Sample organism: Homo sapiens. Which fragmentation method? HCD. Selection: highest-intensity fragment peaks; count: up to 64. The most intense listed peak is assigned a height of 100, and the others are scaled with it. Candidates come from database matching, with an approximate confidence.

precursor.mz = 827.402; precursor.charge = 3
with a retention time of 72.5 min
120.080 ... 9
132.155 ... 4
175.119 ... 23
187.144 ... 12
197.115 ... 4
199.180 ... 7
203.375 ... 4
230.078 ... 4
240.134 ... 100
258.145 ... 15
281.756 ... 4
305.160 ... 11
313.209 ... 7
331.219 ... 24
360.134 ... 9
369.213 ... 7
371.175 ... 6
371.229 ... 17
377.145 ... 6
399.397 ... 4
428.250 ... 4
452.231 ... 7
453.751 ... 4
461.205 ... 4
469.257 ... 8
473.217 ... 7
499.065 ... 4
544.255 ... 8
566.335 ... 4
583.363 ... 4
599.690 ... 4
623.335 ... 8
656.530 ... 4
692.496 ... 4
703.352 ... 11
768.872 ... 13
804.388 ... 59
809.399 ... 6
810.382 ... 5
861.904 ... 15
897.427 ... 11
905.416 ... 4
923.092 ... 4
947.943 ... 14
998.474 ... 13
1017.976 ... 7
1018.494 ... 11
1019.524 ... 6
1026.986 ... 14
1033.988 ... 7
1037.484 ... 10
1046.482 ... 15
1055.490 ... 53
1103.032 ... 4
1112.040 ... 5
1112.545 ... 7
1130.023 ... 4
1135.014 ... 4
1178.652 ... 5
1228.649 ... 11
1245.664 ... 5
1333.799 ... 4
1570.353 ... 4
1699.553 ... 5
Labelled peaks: y1 at 175.119, y2 at 331.219, y10 at 1245.664, y10^2+ at 623.335, y11^2+ at 703.352, y12^2+ at 768.872, y13^2+ at 804.388, y14^2+ at 861.904, y15^2+ at 897.427, y16^2+ at 947.943, y17^2+ at 998.474, y18^2+ at 1026.986, y19^2+ at 1055.490, y20^2+ at 1112.040, b2 at 258.145, b3 at 371.229, b4 at 428.250, y2-H2O at 313.209, y7-NH3 at 905.416, y8-NH3 at 1018.494, y10-NH3 at 1228.649, y18-H2O^2+ at 1017.976, y19-H2O^2+ at 1046.482, y20-H2O^2+ at 1103.032, b2-H2O at 240.134, int. C(+57.02)PI at 371.175, immonium F at 120.080, y20^2+ isotope at 1112.545
Candidate: (+43.01)-TLLGGTTADAMC(+57.02)PILEFEADRR
Match probability: 0.99
Mods: carbamylation on the N-terminus and carbamidomethylation on C12
Calculated mass: 2479.1835 Da
Intensity explained: 71%
Backbone bonds with an ion: 13 of 21
Protein: V-type proton ATPase subunit d 1 (ATP6V0D1, P61421)
Residues: 198-219
Taxon: Homo sapiens
Observed mass: 2479.184 Da